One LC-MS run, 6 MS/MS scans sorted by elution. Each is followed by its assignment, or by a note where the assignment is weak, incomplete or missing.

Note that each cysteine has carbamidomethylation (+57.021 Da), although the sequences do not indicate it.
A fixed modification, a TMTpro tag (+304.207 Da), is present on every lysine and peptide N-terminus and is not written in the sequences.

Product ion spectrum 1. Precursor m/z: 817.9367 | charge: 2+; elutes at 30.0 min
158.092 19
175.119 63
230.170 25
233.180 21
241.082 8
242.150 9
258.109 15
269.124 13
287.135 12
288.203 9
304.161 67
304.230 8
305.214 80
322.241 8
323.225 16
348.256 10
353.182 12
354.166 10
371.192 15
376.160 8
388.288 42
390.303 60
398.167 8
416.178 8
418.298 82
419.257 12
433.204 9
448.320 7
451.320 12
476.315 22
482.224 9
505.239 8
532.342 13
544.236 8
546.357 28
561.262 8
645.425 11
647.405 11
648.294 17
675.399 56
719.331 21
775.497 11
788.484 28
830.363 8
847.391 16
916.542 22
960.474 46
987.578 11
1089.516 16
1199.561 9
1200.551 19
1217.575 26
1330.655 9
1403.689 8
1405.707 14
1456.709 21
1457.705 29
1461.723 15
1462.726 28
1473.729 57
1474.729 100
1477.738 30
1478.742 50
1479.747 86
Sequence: IQELQASQEER
ID confidence: very high
Also possible: -
Error: -0.5 ppm
Annotation: {"158.092": "y1-NH3", "175.119": "y1", "242.150": "LQ internal", "258.109": "QE internal", "287.135": "y2-NH3", "304.161": "y2", "305.214": "cleaved tag", "353.182": "QEL-H2O internal", "371.192": "QEL internal", "390.303": "a1", "416.178": "y3-NH3", "418.298": "b1", "433.204": "y3", "544.236": "y4-NH3", "546.357": "b2", "561.262": "y4", "647.405": "a3", "648.294": "y5", "675.399": "b3", "719.331": "y6", "788.484": "b4", "830.363": "y7-NH3", "847.391": "y7", "916.542": "b5", "960.474": "y8", "987.578": "b6", "1089.516": "y9", "1199.561": "y10-H2O", "1200.551": "y10-NH3", "1217.575": "y10"}

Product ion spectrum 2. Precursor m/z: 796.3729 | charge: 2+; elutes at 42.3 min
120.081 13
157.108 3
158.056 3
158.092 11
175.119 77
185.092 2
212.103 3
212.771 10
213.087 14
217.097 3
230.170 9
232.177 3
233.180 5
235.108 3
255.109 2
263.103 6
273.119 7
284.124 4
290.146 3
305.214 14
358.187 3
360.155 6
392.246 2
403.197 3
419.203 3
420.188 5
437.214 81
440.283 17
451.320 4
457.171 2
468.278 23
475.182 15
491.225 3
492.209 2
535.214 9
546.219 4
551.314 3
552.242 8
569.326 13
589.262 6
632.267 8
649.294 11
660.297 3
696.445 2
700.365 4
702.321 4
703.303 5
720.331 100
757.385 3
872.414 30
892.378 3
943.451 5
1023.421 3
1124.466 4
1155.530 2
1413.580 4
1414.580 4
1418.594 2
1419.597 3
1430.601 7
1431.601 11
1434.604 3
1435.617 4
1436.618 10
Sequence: YTMGDAPDFDR
ID confidence: very high
Also possible: -
Error: +0.2 ppm
Annotation: {"120.081": "imm F", "157.108": "y1-H2O", "158.092": "y1-NH3", "175.119": "y1", "185.092": "PD-CO internal", "213.087": "PD internal", "235.108": "DF-CO internal", "263.103": "DF internal", "273.119": "y2-NH3", "284.124": "DAP internal", "290.146": "y2", "305.214": "cleaved tag", "360.155": "PDF internal", "419.203": "y3-H2O", "420.188": "y3-NH3", "437.214": "y3", "440.283": "a1", "468.278": "b1", "475.182": "PDFD internal", "535.214": "y4-NH3", "551.314": "b2-H2O", "552.242": "y4", "569.326": "b2", "632.267": "y5-NH3", "649.294": "y5", "700.365": "b3", "702.321": "y6-H2O", "703.303": "y6-NH3", "720.331": "y6", "757.385": "b4", "872.414": "b5", "892.378": "y8", "943.451": "b6", "1023.421": "y9", "1124.466": "y10", "1155.530": "b8"}

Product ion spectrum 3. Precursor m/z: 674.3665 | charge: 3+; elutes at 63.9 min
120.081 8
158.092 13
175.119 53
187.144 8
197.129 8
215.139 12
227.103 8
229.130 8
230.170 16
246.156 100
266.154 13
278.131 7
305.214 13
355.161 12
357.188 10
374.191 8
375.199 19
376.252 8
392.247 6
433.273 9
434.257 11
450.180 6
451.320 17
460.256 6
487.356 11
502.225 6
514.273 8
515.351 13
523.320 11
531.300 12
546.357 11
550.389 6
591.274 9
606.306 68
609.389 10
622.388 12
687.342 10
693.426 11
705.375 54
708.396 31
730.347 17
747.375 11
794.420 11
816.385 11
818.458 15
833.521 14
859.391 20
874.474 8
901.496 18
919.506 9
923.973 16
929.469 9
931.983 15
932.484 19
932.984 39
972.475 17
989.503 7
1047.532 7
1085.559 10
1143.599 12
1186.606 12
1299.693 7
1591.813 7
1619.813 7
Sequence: EGDVLTLLESEREAR
ID confidence: very high
Also possible: -
Error: +0.8 ppm
Annotation: {"158.092": "y1-NH3", "175.119": "y1", "187.144": "LT-CO internal", "197.129": "LT-H2O internal", "215.139": "LT internal", "229.130": "y2-NH3", "246.156": "y2", "266.154": "y4^2", "305.214": "cleaved tag", "357.188": "y3-H2O", "374.191": "y6^2", "375.199": "y3", "434.257": "b1", "502.225": "ESER internal", "514.273": "y4-NH3", "531.300": "y4", "606.306": "b3", "705.375": "b4", "708.396": "y12^2", "730.347": "y6-NH3", "747.375": "y6", "794.420": "y14^2", "818.458": "b5", "859.391": "y7-NH3", "901.496": "b6-H2O", "919.506": "b6", "972.475": "y8-NH3", "989.503": "y8", "1085.559": "y9-NH3", "1186.606": "y10-NH3", "1299.693": "y11-NH3"}

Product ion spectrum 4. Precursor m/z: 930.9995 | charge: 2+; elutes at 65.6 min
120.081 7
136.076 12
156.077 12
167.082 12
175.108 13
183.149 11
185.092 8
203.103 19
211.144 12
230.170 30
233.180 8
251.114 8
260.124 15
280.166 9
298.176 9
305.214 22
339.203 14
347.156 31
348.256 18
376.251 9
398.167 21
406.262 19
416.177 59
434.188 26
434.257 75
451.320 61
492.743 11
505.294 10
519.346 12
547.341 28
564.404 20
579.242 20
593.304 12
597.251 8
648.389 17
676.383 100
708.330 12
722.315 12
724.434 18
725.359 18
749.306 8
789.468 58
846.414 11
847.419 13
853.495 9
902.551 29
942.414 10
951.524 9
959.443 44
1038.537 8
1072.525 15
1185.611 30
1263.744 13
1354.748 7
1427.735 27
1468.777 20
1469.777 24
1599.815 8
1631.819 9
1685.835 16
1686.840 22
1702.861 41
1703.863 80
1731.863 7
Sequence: ELEIIPLQRDDES
ID confidence: moderate
Also possible: -
Annotation: {"305.214": "cleaved tag", "339.203": "PLQ internal", "406.262": "a1", "434.257": "b1", "519.346": "a2", "547.341": "b2", "593.304": "y10^2", "648.389": "a3", "676.383": "b3", "725.359": "PLQRDD internal", "749.306": "y6", "789.468": "b4", "902.551": "b5", "942.414": "y8-NH3", "959.443": "y8", "1072.525": "y9", "1185.611": "y10", "1427.735": "y12"}

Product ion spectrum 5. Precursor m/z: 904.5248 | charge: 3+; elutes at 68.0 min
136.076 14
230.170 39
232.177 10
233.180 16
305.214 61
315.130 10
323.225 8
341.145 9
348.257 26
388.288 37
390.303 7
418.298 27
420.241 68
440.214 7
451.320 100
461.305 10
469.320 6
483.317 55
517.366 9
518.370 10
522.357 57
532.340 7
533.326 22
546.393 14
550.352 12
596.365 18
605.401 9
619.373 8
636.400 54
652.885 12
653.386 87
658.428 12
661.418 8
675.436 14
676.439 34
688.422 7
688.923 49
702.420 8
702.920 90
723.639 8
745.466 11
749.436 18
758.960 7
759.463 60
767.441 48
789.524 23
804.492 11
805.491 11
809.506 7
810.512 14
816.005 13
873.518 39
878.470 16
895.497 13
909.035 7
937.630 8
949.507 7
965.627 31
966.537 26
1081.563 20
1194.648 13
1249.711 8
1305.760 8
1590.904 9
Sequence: DLKPENVLLDAQMNAK
ID confidence: very high
Also possible: -
Error: +0.6 ppm
Annotation: {"305.214": "cleaved tag", "315.130": "DAQ internal", "341.145": "PEN internal", "420.241": "b1", "440.214": "PENV internal", "451.320": "y1", "483.317": "b3^2", "522.357": "y2", "533.326": "b2", "546.393": "LK internal", "596.365": "b5^2", "619.373": "y3-NH3", "636.400": "y3", "653.386": "b6^2", "702.920": "b7^2", "759.463": "b8^2", "767.441": "y4", "816.005": "b9^2", "873.518": "b10^2", "878.470": "y5-NH3", "895.497": "y5", "909.035": "b11^2", "937.630": "a3", "949.507": "y6-NH3", "965.627": "b3", "966.537": "y6", "1081.563": "y7", "1194.648": "y8", "1305.760": "b6"}

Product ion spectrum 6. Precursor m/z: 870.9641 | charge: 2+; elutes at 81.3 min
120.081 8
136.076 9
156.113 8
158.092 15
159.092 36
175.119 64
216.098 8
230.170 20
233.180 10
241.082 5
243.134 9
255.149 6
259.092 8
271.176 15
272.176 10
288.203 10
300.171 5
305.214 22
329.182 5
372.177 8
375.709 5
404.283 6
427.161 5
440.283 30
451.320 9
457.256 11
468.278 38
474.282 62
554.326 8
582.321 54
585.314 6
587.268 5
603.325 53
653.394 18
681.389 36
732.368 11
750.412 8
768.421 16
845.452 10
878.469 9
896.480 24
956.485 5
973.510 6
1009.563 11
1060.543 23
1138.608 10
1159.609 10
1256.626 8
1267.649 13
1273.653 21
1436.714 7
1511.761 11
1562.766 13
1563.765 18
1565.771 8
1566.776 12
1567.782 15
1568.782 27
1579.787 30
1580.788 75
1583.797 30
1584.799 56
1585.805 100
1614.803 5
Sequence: YNVSQLEEWLR
ID confidence: very high
Also possible: -
Error: -1.8 ppm
Annotation: {"136.076": "imm Y", "158.092": "y1-NH3", "159.092": "imm W", "175.119": "y1", "216.098": "SQ internal", "241.082": "EE-H2O internal", "243.134": "LE internal", "259.092": "EE internal", "271.176": "y2-NH3", "272.176": "WL-CO internal", "288.203": "y2", "300.171": "WL internal", "305.214": "cleaved tag", "329.182": "SQL internal", "372.177": "LEE internal", "440.283": "a1", "457.256": "y3-NH3", "468.278": "b1", "474.282": "y3", "554.326": "a2", "582.321": "b2", "585.314": "y4-H2O", "603.325": "y4", "653.394": "a3", "681.389": "b3", "732.368": "y5", "750.412": "b4-H2O", "768.421": "b4", "845.452": "y6", "878.469": "b5-H2O", "896.480": "b5", "956.485": "y7-NH3", "973.510": "y7", "1009.563": "b6", "1060.543": "y8", "1138.608": "b7", "1159.609": "y9", "1256.626": "y10-NH3", "1267.649": "b8", "1273.653": "y10", "1436.714": "b9-NH3"}

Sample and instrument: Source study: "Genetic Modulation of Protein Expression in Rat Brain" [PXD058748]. Taxonomy: Rattus norvegicus. Brain proteomes of two parental rat strains and 29 HXB/BXH recombinant inbred strains were profiled by TMT-based proteomics to map genetic regulation of protein expression. Runs are fractions of pooled TMT-labelled samples, so individual strains are mixed within each run. The proteins had been digested by trypsin. Instrument: Orbitrap Fusion (fragmentation by HCD).